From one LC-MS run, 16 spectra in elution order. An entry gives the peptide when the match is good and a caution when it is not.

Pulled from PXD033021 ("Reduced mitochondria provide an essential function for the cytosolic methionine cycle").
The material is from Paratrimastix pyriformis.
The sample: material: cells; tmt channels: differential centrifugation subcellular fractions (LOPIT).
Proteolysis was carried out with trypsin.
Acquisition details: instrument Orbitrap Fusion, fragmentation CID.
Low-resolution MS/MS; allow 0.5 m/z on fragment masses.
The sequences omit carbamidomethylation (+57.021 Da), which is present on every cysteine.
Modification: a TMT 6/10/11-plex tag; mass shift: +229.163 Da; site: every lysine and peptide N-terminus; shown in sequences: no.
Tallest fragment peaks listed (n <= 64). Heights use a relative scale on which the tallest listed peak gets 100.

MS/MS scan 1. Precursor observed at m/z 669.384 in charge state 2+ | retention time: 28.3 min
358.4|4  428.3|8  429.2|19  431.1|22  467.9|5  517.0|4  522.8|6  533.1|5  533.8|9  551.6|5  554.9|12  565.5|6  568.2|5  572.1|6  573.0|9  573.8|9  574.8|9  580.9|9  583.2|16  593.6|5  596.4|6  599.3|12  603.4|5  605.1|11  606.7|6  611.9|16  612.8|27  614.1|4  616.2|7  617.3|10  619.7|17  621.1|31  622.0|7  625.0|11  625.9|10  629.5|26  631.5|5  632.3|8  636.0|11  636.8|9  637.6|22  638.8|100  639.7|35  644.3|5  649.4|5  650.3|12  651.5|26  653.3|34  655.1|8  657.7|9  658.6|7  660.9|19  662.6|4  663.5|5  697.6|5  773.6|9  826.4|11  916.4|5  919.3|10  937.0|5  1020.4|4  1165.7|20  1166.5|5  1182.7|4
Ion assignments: none made
Candidate: unidentified

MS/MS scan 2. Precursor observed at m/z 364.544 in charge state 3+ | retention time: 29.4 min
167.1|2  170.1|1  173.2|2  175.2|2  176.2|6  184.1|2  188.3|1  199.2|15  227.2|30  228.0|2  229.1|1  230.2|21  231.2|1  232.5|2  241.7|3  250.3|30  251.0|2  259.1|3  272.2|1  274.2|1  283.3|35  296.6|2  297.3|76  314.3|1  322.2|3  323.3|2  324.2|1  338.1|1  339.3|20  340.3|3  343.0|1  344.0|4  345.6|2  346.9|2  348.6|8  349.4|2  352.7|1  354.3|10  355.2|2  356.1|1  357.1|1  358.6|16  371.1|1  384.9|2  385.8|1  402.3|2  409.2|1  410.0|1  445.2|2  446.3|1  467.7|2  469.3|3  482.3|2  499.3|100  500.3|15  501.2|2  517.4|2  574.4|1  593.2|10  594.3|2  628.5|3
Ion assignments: 175.2 [y1 +R], 402.3 [y3 +QV], 499.3 [y4 +P], 250.3 [y4^2], 628.5 [y5 +E], 184.1 [b1^2 +H], 593.2 [b3 +PE], 297.3 [b3^2], 354.3 [y6-H2O^2], 339.3 [a1], 358.6 [precursor-H2O^3], 500.3 [y4 iso1], 594.3 [b3 iso1]
Candidate: HPEPQVR (highly likely, 90%)
PTMs: only the fixed ones
Calculated monoisotopic mass: 1090.6086 Da
Protein match: Uncharacterized protein (PAPYR_1802, A0ABQ8US66)
Position in protein: 833-839
Organism: Paratrimastix pyriformis

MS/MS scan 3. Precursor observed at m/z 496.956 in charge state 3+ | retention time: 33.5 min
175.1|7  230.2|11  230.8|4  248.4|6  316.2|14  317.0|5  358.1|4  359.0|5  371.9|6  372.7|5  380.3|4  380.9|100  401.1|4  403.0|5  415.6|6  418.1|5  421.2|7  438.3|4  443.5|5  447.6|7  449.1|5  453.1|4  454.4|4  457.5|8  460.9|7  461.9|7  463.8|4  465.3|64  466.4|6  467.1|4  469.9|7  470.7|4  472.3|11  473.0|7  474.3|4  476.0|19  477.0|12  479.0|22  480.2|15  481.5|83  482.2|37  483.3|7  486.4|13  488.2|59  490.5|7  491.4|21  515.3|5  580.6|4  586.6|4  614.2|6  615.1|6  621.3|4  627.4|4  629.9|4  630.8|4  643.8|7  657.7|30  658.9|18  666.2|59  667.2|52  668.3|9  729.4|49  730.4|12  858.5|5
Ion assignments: 175.1 [y1 +R], 316.2 [y3^2 +VK], 380.9 [y4^2 +E], 438.3 [y5^2 +D], 358.1 [b1 +Q], 486.4 [b2 +Q], 729.4 [b4 +QD], 858.5 [b5 +E], 479.0 [b6^2 +V], 657.7 [b7^2 +K], 730.4 [b4 iso1]
Candidate: QQQDEVKR (more likely than not, 70%)

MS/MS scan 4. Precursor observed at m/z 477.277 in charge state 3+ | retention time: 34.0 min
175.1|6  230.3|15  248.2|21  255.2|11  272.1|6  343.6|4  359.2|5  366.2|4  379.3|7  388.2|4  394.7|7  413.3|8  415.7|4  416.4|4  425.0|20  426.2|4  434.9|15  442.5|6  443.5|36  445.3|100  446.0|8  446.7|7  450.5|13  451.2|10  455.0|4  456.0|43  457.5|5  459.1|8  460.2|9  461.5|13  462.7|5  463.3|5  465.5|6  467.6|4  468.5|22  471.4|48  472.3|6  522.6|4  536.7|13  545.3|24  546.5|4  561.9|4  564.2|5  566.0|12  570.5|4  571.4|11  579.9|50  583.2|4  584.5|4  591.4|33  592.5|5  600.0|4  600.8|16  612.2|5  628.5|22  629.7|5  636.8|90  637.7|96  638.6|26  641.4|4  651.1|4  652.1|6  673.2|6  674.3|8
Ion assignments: 175.1 [y1 +R], 272.1 [y2 +P], 443.5 [y6^2], 536.7 [y8^2 +GE], 359.2 [b1 +E], 416.4 [b2 +G], 545.3 [b3 +E], 579.9 [b7^2], 628.5 [b8^2 +P], 255.2 [y2-NH3], 388.2 [a2], 471.4 [precursor-H2O^3]
Candidate: EGEQAGKPR (highly likely, 85%)
PTMs: only the fixed ones
Calculated monoisotopic mass: 1428.8091 Da
Protein match: RanBD1 domain-containing protein (PAPYR_7773, A0ABQ8UEI1)
Position in protein: 359-367
Organism: Paratrimastix pyriformis

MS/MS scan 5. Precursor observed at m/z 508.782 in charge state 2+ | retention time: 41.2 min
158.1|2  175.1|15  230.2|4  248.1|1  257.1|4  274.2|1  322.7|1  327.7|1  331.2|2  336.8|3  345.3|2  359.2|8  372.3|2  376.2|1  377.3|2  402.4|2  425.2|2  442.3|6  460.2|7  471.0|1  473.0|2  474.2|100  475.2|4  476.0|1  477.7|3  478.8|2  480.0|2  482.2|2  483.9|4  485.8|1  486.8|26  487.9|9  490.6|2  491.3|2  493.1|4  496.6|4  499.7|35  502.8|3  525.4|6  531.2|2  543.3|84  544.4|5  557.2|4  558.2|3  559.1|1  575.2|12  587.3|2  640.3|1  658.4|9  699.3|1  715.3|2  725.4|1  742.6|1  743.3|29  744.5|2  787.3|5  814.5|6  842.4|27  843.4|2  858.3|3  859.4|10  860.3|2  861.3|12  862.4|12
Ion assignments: none made
Candidate: no confident match

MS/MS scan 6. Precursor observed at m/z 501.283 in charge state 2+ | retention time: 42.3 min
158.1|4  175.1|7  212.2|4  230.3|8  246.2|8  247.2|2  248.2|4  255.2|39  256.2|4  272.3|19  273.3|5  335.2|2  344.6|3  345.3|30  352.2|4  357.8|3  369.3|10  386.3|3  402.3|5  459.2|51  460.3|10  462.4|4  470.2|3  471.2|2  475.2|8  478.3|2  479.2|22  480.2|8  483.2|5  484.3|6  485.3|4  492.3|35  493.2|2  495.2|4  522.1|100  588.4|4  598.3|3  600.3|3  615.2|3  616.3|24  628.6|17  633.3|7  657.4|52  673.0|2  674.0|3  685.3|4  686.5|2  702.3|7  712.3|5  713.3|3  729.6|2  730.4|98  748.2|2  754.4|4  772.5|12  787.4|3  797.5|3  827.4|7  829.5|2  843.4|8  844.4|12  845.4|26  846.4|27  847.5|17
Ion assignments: 175.1 [y1 +R], 272.3 [y2 +P], 386.3 [y3 +N], 600.3 [y5 +TL], 657.4 [y6 +G], 345.3 [b1 +D], 402.3 [b2 +G], 616.3 [b4 +TL], 730.4 [b5 +N], 827.4 [b6 +P], 158.1 [y1-NH3], 255.2 [y2-NH3], 369.3 [y3-NH3], 598.3 [b4-H2O], 712.3 [b5-H2O], 588.4 [a4], 492.3 [precursor-H2O^2]
Candidate: DGTLNPR (more likely than not, 65%)

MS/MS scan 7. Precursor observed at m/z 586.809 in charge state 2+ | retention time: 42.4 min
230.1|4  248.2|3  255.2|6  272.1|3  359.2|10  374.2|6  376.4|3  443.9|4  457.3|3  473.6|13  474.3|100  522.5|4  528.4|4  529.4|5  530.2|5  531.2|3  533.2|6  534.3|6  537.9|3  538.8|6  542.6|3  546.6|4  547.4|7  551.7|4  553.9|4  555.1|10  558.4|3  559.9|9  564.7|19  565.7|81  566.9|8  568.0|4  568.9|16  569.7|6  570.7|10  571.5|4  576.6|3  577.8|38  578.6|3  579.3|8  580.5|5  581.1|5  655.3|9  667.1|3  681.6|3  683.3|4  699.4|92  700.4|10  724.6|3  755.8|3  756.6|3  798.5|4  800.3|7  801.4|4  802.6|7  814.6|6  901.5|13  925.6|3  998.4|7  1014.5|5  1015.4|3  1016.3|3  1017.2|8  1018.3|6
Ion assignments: 272.1 [y2 +PR], 699.4 [y7], 359.2 [b1 +E], 474.3 [b2 +D], 800.3 [b6], 901.5 [b7 +T], 998.4 [b8 +P], 255.2 [y2-NH3], 577.8 [precursor-H2O^2], 700.4 [y7 iso1], 801.4 [b6 iso1]
Candidate: EDPASATPR (highly likely, 90%)
PTMs: only the fixed ones
Calculated monoisotopic mass: 1171.6036 Da
Protein match: Endoplasmic reticulum membrane protein 65 (PAPYR_2323, A0ABQ8UUQ8)
Position in protein: 377-385
Organism: Paratrimastix pyriformis

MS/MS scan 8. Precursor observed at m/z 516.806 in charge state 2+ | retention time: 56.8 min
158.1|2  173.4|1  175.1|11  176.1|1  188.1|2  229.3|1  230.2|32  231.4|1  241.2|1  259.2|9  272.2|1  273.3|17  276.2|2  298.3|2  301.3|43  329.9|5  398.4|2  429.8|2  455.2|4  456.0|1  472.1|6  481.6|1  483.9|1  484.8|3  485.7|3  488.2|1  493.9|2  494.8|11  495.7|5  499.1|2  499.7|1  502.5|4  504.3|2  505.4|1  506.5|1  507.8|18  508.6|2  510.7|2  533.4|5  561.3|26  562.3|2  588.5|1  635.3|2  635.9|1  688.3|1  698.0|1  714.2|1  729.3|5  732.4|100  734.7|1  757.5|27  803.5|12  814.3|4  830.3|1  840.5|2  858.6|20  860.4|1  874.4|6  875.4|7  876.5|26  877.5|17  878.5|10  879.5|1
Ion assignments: 175.1 [y1 +R], 472.1 [y4 +PVT], 635.3 [y5 +Y], 732.4 [y6 +P], 301.3 [b1 +A], 398.4 [b2 +P], 561.3 [b3 +Y], 757.5 [b5 +PV], 858.6 [b6 +T], 158.1 [y1-NH3], 259.2 [y2-NH3], 455.2 [y4-NH3], 273.3 [a1], 533.4 [a3], 507.8 [precursor-H2O^2], 456.0 [y4-NH3 iso1], 562.3 [b3 iso1]
Candidate: APYPVTR (more likely than not, 75%)

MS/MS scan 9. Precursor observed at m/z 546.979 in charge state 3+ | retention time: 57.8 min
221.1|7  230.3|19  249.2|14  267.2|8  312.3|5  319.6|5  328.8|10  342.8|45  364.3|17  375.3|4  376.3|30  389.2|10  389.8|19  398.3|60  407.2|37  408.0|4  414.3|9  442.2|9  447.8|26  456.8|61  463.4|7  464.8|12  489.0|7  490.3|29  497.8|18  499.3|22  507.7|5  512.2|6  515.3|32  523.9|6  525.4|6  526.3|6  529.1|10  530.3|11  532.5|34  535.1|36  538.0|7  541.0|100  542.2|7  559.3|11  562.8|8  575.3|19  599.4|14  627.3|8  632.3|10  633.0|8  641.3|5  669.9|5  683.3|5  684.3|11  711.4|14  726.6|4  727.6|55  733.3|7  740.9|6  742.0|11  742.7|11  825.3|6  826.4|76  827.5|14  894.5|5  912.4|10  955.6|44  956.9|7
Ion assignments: 376.3 [y1 +K], 490.3 [y2 +N], 684.3 [y4 +HG], 342.8 [y4^2], 407.2 [y5^2 +E], 464.8 [y6^2 +D], 562.8 [y8^2 +PV], 669.9 [y10^2 +LT], 414.3 [b2 +AL], 515.3 [b3 +T], 711.4 [b5 +PV], 826.4 [b6 +D], 955.6 [b7 +E], 575.3 [b9^2 +HG], 632.3 [b10^2 +N], 530.3 [y3-NH3], 541.0 [precursor-H2O^3], 827.5 [b6 iso1]
Candidate: ALTPVDEHGNK (highly likely, 95%)
PTMs: only the fixed ones
Calculated monoisotopic mass: 1637.9143 Da
Protein match: Uridine kinase (PAPYR_9417, A0ABQ8UFN3)
Position in protein: 360-370
Organism: Paratrimastix pyriformis

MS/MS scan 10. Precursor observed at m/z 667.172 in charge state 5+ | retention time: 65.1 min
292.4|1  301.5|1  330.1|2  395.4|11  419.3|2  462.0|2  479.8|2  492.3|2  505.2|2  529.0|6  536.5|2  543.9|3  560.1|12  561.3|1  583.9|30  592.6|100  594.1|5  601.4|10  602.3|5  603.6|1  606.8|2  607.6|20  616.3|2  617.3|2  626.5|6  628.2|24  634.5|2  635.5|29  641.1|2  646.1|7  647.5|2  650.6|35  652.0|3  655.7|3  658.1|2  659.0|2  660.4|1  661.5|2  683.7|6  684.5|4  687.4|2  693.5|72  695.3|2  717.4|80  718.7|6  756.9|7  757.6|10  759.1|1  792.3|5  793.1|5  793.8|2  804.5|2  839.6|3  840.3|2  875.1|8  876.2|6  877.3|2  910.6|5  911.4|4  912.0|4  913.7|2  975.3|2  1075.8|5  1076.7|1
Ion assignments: none made
Candidate: unknown

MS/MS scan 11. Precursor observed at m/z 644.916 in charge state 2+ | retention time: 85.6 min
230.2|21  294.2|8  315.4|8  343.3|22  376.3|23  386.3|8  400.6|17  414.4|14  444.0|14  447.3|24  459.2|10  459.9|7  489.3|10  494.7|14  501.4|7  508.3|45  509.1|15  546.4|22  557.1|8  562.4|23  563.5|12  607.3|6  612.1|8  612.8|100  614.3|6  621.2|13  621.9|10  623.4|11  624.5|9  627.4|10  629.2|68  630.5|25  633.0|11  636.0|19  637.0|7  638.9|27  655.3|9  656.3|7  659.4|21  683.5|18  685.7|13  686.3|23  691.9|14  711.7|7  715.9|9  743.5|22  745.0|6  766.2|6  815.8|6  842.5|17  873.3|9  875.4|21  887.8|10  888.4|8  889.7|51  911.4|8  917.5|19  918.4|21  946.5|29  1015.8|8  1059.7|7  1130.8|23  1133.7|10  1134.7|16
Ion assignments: none made
Candidate: unknown

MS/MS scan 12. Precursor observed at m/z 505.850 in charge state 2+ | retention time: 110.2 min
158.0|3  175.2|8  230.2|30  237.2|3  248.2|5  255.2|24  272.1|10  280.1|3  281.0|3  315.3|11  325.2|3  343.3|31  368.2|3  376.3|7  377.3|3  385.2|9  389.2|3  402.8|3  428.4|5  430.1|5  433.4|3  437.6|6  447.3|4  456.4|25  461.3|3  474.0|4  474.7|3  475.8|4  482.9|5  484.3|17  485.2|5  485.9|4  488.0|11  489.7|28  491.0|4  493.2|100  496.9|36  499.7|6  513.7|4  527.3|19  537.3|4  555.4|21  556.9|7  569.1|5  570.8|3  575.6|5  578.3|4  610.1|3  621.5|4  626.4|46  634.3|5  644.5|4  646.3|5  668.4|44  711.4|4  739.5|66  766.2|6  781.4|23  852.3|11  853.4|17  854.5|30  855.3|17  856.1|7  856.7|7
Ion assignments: 175.2 [y1 +R], 272.1 [y2 +P], 385.2 [y3 +L], 456.4 [y4 +A], 668.4 [y6 +VL], 343.3 [b1 +L], 555.4 [b3 +VL], 626.4 [b4 +A], 739.5 [b5 +L], 158.0 [y1-NH3], 255.2 [y2-NH3], 537.3 [b3-H2O], 315.3 [a1], 527.3 [a3], 496.9 [precursor-H2O^2]
Candidate: LVLALPR (more likely than not, 75%); else IVLAIPR (less likely, 15%)
These differ only by I and L, which have the same mass.

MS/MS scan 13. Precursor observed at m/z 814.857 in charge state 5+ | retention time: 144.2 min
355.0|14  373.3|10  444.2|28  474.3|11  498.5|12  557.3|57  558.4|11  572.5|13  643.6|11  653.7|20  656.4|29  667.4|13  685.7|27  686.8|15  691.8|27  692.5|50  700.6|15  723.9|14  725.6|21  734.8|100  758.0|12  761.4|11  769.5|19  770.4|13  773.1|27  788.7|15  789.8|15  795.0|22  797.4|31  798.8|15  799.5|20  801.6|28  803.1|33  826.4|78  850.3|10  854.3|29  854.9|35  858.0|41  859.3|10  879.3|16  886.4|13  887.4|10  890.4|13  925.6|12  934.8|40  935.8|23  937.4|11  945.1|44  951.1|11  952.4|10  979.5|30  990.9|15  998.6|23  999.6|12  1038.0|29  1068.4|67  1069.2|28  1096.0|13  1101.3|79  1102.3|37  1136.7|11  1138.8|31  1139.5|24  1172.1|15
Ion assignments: none made
Candidate: unidentified

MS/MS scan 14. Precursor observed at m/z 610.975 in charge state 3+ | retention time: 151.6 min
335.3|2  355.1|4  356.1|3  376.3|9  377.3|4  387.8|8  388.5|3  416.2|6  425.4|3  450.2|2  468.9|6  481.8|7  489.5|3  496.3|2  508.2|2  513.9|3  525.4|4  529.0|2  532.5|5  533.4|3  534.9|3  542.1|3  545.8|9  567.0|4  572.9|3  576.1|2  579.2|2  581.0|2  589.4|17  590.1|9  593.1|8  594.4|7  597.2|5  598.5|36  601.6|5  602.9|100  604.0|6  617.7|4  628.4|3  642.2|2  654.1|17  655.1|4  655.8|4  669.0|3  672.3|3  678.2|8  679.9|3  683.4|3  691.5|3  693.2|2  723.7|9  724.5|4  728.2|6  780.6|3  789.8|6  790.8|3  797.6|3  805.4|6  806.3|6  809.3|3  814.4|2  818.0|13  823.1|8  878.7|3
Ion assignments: 450.2 [y3 +DCR], 597.2 [y4 +F], 654.1 [y5 +G], 508.2 [b2 +YD], 805.4 [b5 +ALL], 589.4 [b8^2 +MQL], 655.1 [y5 iso1]
Candidate: YDALLMQLGFDCR (more likely than not, 75%)

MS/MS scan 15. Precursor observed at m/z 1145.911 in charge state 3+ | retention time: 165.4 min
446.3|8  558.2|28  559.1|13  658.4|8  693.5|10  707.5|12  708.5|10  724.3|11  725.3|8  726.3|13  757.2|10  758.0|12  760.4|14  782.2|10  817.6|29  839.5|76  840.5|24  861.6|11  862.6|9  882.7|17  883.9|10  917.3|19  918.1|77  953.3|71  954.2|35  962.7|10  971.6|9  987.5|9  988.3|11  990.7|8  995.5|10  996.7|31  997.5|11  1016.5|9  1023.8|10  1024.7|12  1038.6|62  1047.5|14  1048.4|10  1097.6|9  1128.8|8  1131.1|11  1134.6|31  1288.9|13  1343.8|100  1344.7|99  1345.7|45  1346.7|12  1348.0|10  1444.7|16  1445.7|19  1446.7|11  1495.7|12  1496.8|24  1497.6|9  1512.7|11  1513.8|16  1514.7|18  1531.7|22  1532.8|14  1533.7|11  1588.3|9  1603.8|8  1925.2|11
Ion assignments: 446.3 [y4], 724.3 [y6 +MF], 971.6 [y8 +SC], 1343.8 [y11 +PFQ], 1444.7 [y12 +T], 1531.7 [y13 +S], 558.2 [b4], 726.3 [b6 +PA], 839.5 [b7 +L], 817.6 [b15^2], 953.3 [b18^2 +EAA], 996.7 [b19^2 +S], 1047.5 [b20^2 +T], 1495.7 [b27^2], 707.5 [y6-NH3], 1513.8 [y13-H2O], 1514.7 [y13-NH3], 987.5 [b19-H2O^2], 559.1 [b4 iso1], 840.5 [b7 iso1], 1344.7 [y11 iso1], 1532.8 [y13 iso1]
Candidate: AGEAPALPSPSLELAEAASTPFQSCMFLASR (highly likely, 90%)
PTMs: only the fixed ones
Calculated monoisotopic mass: 3434.7053 Da
Protein match: Nucleolar RNA-associated family protein (PAPYR_12486, A0ABQ8U1U5)
Position in protein: 1206-1236
Organism: Paratrimastix pyriformis

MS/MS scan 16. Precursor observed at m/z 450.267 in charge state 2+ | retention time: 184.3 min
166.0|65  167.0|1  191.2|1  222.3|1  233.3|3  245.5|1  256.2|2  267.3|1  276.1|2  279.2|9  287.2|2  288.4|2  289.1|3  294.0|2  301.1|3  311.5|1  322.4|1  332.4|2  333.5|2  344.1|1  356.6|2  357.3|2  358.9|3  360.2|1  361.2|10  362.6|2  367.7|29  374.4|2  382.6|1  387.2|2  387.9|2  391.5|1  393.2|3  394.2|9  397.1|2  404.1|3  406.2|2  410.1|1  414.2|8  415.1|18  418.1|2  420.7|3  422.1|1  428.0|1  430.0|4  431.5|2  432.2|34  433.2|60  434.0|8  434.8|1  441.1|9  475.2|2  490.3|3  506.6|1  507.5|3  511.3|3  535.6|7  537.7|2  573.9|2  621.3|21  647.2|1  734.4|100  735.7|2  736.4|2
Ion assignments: none made
Candidate: no peptide assigned